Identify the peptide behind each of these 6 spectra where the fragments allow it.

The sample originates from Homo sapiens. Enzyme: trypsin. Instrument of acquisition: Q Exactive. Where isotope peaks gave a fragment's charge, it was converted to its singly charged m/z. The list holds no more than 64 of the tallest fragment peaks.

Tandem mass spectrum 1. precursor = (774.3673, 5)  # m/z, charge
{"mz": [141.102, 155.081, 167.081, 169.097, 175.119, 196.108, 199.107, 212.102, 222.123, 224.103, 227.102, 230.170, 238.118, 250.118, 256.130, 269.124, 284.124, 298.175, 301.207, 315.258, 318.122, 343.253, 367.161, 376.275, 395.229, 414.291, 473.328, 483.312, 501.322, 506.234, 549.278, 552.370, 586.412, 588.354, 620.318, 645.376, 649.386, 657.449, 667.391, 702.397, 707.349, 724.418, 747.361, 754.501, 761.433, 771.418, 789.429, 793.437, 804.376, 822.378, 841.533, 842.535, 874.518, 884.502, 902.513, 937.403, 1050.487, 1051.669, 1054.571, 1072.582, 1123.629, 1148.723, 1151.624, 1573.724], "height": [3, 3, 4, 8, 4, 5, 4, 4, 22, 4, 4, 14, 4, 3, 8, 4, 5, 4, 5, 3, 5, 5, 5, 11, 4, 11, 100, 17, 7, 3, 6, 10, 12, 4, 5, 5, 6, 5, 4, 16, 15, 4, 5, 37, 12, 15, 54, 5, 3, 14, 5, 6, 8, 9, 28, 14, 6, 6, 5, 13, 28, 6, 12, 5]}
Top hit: [TMT6plex]-LAS[Phospho]PSGSTSSGLEVVAPEGTSAPGGGPGTLDDSATIC[Carbamidomethyl]R
How sure: about even, 50%
Runners-up: [TMT6plex]-LASPS[Phospho]GSTSSGLEVVAPEGTSAPGGGPGTLDDSATIC[Carbamidomethyl]R (less likely, 15%); [TMT6plex]-LASPSGS[Phospho]TSSGLEVVAPEGTSAPGGGPGTLDDSATIC[Carbamidomethyl]R (less likely, 5%); anything else (less likely, 30%)
Too few site-determining ions to place the modification firmly.
Labelled peaks (first sequence): 175.119 = y_1; 230.170 = cleaved tag; 315.258 = a_1; 318.122 = y_2-NH3; 343.253 = b_1; 414.291 = b_2; 483.312 = b_3-H3PO4; 549.278 = y_4; 620.318 = y_5; 667.391 = b_5-H3PO4; 707.349 = y_6; 724.418 = b_6-H3PO4; 747.361 = b_5-H2O; 822.378 = y_7; 937.403 = y_8; 1050.487 = y_9; 1573.724 = y_16

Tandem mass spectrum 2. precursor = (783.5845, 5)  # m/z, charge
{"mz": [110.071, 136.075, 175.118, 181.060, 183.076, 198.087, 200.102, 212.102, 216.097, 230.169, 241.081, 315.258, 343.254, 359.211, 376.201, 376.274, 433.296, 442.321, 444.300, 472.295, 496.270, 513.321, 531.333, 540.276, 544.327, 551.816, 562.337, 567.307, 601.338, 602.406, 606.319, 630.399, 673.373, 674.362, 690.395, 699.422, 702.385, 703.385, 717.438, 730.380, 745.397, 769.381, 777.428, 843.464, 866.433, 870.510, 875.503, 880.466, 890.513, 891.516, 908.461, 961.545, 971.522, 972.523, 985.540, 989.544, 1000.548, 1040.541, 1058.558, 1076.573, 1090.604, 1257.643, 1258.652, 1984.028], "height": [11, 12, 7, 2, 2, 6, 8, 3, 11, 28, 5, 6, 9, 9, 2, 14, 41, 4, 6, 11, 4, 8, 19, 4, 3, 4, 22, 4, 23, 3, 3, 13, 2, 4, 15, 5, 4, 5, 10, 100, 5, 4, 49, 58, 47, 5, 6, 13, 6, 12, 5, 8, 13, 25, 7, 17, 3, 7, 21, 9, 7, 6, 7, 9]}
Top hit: [TMT6plex]-ITSVSTGNLC[Carbamidomethyl]TEEQT[Phospho]PPPRPEAYPIPTQTYTR
How sure: about even, 45%
Runners-up: [TMT6plex]-ITSVSTGNLC[Carbamidomethyl]TEEQTPPPRPEAY[Phospho]PIPTQTYTR (less likely, 30%); [TMT6plex]-ITSVSTGNLC[Carbamidomethyl]T[Phospho]EEQTPPPRPEAYPIPTQTYTR (less likely, 15%)
Too few site-determining ions to place the modification firmly.
Labelled peaks (first sequence): 136.075 = Imm-Y; 175.118 = y_1; 230.169 = cleaved tag; 315.258 = a_1; 343.254 = b_1; 444.300 = b_2; 513.321 = b_3-H2O; 531.333 = b_3; 540.276 = y_4; 602.406 = a_4; 630.399 = b_4; 674.362 = internal-PPPRPE; 699.422 = b_5-H2O; 717.438 = b_5; 769.381 = y_6; 866.433 = y_7; 875.503 = b_7; 961.545 = a_8; 972.523 = b_8-NH3; 989.544 = b_8; 1058.558 = y_9-H2O; 1076.573 = y_9; 1984.028 = y_17

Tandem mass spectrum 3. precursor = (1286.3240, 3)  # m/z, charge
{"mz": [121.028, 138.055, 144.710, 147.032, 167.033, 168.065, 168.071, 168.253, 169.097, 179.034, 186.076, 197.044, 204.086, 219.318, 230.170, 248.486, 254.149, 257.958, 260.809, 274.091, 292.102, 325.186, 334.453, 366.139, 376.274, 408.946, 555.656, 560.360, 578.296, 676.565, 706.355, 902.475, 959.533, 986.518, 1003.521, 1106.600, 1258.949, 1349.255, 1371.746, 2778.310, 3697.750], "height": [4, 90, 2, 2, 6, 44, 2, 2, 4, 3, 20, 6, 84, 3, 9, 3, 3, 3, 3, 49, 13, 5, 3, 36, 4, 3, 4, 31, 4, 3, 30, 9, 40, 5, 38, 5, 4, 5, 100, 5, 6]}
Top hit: [TMT6plex]-SSSSQPVTPVS[Phospho]PVWSPGVAPTQPPAFPTSNPSK[TMT6plex]
How sure: about even, 60%
Runners-up: [TMT6plex]-SSSSQPVTPVSPVWS[Phospho]PGVAPTQPPAFPTSNPSK[TMT6plex] (less likely, 25%); [TMT6plex]-SSSSQPVTPVSPVWSPGVAPT[Phospho]QPPAFPTSNPSK[TMT6plex] (less likely, 5%)
Too few site-determining ions to place the modification firmly.
Labelled peaks (first sequence): 230.170 = cleaved tag; 254.149 = internal-PGV; 325.186 = internal-QPV; 376.274 = y_1; 560.360 = y_3; 578.296 = b_4; 706.355 = b_5; 902.475 = b_7; 959.533 = y_7; 1003.521 = b_8; 1106.600 = y_8; 1371.746 = y_11

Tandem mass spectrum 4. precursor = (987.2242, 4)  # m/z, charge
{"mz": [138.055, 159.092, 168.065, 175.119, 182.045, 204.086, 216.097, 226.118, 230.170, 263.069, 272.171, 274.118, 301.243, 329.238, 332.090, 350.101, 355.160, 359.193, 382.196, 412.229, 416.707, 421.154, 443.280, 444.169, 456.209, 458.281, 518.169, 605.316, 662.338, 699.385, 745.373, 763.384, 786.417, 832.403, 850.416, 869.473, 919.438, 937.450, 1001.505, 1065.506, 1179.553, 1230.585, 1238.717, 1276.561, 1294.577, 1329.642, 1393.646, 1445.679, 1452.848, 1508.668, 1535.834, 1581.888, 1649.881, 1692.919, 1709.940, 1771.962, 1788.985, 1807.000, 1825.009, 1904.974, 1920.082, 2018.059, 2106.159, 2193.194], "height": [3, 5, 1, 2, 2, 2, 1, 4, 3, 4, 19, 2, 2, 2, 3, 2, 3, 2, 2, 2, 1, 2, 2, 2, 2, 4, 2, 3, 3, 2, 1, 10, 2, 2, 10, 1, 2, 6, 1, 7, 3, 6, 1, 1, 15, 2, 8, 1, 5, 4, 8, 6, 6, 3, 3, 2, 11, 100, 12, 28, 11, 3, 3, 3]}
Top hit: [TMT6plex]-VEM[Oxidation]GTSSQNDVDM[Oxidation]SWIPQETLNQINK[TMT6plex]AS[Phospho]PR
How sure: almost certain, 99%
Runners-up: nothing close
Theoretical neutral mass: 3944.8691 Da
Cleavages seen: 16 of 29
Labelled peaks: 159.092 = Imm-W; 175.119 = y_1; 216.097 = internal-SQ; 226.118 = internal-PQ; 230.170 = cleaved tag; 263.069 = internal-DM[Oxidation]; 272.171 = y_2; 274.118 = internal-SW; 301.243 = a_1; 329.238 = b_1; 332.090 = internal-DM[Oxidation]S-H2O; 350.101 = internal-DM[Oxidation]S; 355.160 = internal-PQE; 412.229 = y_4-H3PO4; 421.154 = internal-M[Oxidation]SW; 444.169 = internal-NDVD; 456.209 = internal-PQET; 458.281 = b_2; 605.316 = b_3; 662.338 = b_4; 699.385 = b_5-CH4SO; 745.373 = b_5-H2O; 763.384 = b_5; 786.417 = b_6-CH4SO; 832.403 = b_6-H2O; 850.416 = b_6; 919.438 = b_7-H2O; 937.450 = b_7; 1001.505 = b_8-CH4SO; 1065.506 = b_8; 1179.553 = b_9; 1230.585 = b_10-CH4SO; 1238.717 = y_9-H3PO4; 1276.561 = b_10-H2O; 1294.577 = b_10; 1329.642 = b_11-CH4SO; 1393.646 = b_11; 1452.848 = y_11-H3PO4; 1508.668 = b_12; 1581.888 = y_12-H3PO4; 1709.940 = y_13-H3PO4; 1807.000 = y_14-H3PO4; 1904.974 = y_14; 1920.082 = y_15-H3PO4; 2018.059 = y_15; 2106.159 = y_16-H3PO4; 2193.194 = y_17-H3PO4

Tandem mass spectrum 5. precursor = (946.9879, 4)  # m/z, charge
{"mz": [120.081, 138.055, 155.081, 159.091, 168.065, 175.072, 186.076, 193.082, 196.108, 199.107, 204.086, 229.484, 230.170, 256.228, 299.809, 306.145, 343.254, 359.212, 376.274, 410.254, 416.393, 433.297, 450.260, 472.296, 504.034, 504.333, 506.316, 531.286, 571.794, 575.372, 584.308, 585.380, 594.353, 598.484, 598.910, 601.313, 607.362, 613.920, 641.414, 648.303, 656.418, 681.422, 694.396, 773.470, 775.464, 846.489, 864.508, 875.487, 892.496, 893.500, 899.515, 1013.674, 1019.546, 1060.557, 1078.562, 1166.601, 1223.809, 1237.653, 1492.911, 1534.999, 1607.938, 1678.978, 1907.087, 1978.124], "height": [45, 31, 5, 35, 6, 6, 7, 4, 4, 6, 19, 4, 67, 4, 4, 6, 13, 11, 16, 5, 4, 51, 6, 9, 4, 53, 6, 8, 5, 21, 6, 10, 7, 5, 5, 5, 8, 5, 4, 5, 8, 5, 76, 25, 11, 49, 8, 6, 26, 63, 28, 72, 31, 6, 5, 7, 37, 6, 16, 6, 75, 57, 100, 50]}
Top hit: [TMT6plex]-ELLAK[TMT6plex]PIGPDDAIDALSSDFTC[Carbamidomethyl]GS[Phospho]PTAAGK[TMT6plex]
How sure: highly likely, 95%
Runners-up: nothing close
Theoretical neutral mass: 3783.9251 Da
Cleavages seen: 16 of 29
Labelled peaks: 120.081 = Imm-F; 155.081 = internal-GP; 175.072 = internal-SS; 199.107 = internal-PT; 230.170 = cleaved tag; 359.212 = b_1; 376.274 = y_1; 433.297 = y_2; 450.260 = y_8-H3PO4++; 472.296 = b_2; 504.333 = y_3; 575.372 = y_4; 585.380 = b_3; 656.418 = b_4; 773.470 = y_6; 899.515 = y_8-H3PO4; 1013.674 = b_5; 1223.809 = b_7; 1492.911 = b_10; 1607.938 = b_11; 1678.978 = b_12; 1907.087 = b_14; 1978.124 = b_15

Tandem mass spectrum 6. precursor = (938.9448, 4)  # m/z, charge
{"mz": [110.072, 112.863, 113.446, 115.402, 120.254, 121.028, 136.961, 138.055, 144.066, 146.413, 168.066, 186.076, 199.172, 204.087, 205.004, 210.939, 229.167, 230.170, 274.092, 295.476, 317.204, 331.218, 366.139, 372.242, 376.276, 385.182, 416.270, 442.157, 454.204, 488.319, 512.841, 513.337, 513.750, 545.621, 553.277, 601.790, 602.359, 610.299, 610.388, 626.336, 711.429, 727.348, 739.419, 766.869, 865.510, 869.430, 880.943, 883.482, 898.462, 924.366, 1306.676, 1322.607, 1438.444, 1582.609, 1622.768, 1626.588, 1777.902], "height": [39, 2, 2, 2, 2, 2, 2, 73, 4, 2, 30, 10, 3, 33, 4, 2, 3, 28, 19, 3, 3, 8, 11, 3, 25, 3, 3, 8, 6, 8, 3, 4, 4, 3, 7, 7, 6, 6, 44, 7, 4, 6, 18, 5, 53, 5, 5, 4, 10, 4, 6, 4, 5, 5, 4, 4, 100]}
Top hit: [TMT6plex]-TPS[Phospho]ELHNDNFSLSTIAEGSHPNDDPSAPHK[TMT6plex]
How sure: highly likely, 85%
Runners-up: [TMT6plex]-T[Phospho]PSELHNDNFSLSTIAEGSHPNDDPSAPHK[TMT6plex] (less likely, 5%)
Too few site-determining ions to place the modification firmly.
Theoretical neutral mass: 3751.7521 Da
Cleavages seen: 5 of 29
Labelled peaks (first sequence): 110.072 = Imm-H; 230.170 = cleaved tag; 331.218 = b_1; 376.276 = y_1; 442.157 = internal-PNDD; 513.337 = y_2; 553.277 = b_8-H3PO4++; 610.299 = b_9-H3PO4++; 610.388 = y_3; 626.336 = b_4-H3PO4; 727.348 = b_11-H3PO4++; 739.419 = b_5-H3PO4; 865.510 = y_6